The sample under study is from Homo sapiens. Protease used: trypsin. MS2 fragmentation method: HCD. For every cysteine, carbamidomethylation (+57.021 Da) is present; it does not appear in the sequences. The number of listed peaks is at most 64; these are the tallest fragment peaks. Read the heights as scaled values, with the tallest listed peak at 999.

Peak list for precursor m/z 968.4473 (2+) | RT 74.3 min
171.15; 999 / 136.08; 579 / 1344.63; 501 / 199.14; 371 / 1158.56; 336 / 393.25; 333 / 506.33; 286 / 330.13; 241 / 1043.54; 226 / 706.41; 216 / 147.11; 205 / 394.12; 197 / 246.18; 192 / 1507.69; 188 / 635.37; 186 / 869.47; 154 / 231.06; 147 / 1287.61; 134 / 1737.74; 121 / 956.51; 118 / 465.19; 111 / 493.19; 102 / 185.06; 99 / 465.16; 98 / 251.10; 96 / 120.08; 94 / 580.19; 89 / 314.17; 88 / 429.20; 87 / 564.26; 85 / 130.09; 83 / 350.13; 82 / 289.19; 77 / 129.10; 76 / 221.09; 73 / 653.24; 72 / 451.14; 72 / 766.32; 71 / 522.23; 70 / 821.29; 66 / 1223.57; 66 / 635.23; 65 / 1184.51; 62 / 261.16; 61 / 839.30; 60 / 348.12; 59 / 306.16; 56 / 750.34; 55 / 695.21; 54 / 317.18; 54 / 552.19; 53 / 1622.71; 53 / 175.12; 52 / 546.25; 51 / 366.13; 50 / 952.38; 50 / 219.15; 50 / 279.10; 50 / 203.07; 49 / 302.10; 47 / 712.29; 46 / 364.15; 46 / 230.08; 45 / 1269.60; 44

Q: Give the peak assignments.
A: 120.08 -> Imm-F; 129.10 -> y1-H2O; 130.09 -> y1-NH3; 136.08 -> Imm-Y; 147.11 -> y1; 171.15 -> a2; 185.06 -> internal DS-H2O; 199.14 -> b2; 203.07 -> internal DS; 221.09 -> internal YG; 231.06 -> internal N[Deamidated]D; 246.18 -> y2; 251.10 -> internal SY; 261.16 -> internal LF; 279.10 -> internal DY; 302.10 -> internal GED; 314.17 -> b3; 330.13 -> internal VN[Deamidated]D; 350.13 -> internal YGE; 364.15 -> internal YAE; 393.25 -> y3; 394.12 -> internal N[Deamidated]DY; 429.20 -> b4; 451.14 -> internal N[Deamidated]DYG; 465.16 -> internal DYGE; 493.19 -> internal VN[Deamidated]DY; 506.33 -> y4; 635.37 -> y5; 706.41 -> y6; 869.47 -> y7; 956.51 -> y8; 1043.54 -> y9; 1158.56 -> y10; 1269.60 -> y11-H2O; 1287.61 -> y11; 1344.63 -> y12; 1507.69 -> y13; 1622.71 -> y14; 1737.74 -> y15

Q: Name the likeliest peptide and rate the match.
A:
1. VVN[Deamidated]DYGEDSSYAELFVK | 99%

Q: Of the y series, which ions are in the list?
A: y1, y2, y3, y4, y5, y6, y7, y8, y9, y10, y11, y12, y13, y14 and y15.

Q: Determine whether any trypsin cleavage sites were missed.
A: Missed sites: 0.